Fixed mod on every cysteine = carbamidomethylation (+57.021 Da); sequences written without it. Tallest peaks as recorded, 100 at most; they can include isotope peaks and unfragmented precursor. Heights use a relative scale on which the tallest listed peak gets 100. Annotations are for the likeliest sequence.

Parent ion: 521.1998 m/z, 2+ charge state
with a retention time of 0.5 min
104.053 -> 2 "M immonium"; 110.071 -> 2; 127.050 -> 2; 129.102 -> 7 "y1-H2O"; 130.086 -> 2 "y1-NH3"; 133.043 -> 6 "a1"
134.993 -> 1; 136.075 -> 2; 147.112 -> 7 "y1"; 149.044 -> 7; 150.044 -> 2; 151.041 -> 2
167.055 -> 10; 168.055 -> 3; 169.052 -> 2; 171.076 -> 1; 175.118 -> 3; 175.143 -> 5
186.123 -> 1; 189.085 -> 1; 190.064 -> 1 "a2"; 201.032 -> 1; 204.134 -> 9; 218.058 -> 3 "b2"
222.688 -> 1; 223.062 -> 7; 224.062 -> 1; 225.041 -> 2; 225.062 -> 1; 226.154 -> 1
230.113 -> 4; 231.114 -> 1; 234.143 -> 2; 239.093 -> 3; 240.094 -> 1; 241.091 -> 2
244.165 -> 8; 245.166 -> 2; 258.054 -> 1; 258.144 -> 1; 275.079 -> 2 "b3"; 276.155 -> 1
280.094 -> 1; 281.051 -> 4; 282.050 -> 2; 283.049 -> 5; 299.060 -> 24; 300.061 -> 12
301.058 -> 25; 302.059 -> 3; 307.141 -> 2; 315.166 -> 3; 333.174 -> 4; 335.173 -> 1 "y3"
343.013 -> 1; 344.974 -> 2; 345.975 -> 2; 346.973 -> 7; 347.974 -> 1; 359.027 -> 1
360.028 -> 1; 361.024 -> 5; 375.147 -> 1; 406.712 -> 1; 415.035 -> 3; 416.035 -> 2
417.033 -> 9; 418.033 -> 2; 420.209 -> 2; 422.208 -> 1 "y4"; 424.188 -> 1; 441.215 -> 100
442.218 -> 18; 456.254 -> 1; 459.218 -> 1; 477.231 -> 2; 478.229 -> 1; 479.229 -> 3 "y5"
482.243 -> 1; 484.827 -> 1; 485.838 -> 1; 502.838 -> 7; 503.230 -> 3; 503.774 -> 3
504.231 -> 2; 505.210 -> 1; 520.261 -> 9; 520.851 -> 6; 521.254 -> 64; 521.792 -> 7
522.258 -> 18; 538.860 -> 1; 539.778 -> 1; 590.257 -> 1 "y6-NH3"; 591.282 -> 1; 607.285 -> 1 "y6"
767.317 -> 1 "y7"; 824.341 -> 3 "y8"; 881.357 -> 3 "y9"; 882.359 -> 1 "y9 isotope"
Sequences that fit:
* CGGCQGSGMK (90%)
Monoisotopic mass: 1040.3838 Da
Precursor mass error: +1.2 ppm
Share of listed intensity explained: 9%
Bond coverage: 8 of 9
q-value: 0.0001
Neutral mass: 1040.385 Da
Residues the ladder does not order: G8-M9

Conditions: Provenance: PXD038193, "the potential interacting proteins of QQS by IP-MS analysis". The sample material stems from Arabidopsis thaliana. Experimental condition: material: anthers; time: flower stage 12-15; genotype: QQS overexpression (35S:QQS-GFP); extract: anti-GFP immunoprecipitation. The peptides come from proteins digested with trypsin. Acquisition details: instrument LTQ, fragmentation HCD.